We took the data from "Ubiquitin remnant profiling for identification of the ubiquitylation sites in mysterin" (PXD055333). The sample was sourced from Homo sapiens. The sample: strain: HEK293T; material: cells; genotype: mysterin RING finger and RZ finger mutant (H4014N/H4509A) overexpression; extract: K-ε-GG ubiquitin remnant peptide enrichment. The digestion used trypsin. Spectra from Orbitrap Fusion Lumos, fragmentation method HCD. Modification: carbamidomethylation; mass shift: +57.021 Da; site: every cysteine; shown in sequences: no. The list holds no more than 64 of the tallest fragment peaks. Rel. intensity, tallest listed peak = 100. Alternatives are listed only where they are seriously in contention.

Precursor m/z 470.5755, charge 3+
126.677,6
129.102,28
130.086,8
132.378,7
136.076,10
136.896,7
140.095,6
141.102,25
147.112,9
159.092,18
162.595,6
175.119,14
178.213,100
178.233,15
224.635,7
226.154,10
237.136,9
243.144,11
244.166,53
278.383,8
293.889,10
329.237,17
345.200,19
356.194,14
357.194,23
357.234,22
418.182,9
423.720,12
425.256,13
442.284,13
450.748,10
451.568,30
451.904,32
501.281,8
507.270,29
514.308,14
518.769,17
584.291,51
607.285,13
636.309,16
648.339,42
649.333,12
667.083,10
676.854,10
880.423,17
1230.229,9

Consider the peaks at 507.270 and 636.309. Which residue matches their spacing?
The observed gap, 129.039, agrees with the residue mass of glutamate (E), 129.043.

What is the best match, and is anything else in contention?
K[GG]MRPFEGFQR, firm

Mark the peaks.
y9(2+) = 584.291 | y4 = 507.270 | y7 = 880.423 | y8(2+) = 518.769 | y5 = 636.309 | y1 = 175.119